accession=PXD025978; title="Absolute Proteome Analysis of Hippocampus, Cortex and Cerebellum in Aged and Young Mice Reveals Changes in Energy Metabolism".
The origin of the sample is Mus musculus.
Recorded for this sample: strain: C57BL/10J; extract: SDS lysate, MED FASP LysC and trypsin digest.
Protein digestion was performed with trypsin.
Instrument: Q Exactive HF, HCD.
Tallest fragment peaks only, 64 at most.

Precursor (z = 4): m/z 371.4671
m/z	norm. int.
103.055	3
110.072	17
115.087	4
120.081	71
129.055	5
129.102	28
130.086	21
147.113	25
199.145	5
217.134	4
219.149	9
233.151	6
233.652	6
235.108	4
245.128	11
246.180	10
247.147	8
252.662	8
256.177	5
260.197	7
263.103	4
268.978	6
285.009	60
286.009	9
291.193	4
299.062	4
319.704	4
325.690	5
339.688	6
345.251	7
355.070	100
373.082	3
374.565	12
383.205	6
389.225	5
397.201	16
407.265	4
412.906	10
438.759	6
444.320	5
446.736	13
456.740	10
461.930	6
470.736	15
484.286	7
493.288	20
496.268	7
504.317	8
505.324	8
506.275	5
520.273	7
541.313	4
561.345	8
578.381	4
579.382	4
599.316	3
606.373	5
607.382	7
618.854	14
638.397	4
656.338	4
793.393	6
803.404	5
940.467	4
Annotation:
- imm(H), 110.07
- imm(F), 120.08
- y1-H2O, 129.10
- y1-NH3, 130.09
- y1, 147.11
- a2, 219.15
- y2, 246.18
- b2, 247.15
- y5(2+), 291.19
- y6(2+), 319.70
- y3, 345.25
- y10(3+), 374.57
- y11(3+), 412.91
- y4, 444.32
- y12(3+), 461.93
- int(DVRL), 484.29
- b9(2+), 520.27
- y10(2+), 561.35
- y11(2+), 618.85
- y6, 638.40
Sequence: VFDVRLN[Deamidated]GHVVVK 0.95
Chemical formula: C68H111N19O18 | Cleavages seen: 9 of 12 | Source protein: Malectin (Mlec, Q6ZQI3) | Position in protein: 138-150 | Protein's organism: Mus musculus | Measured neutral mass: 1481.839 Da | Residues whose order the peaks leave open: V4-N7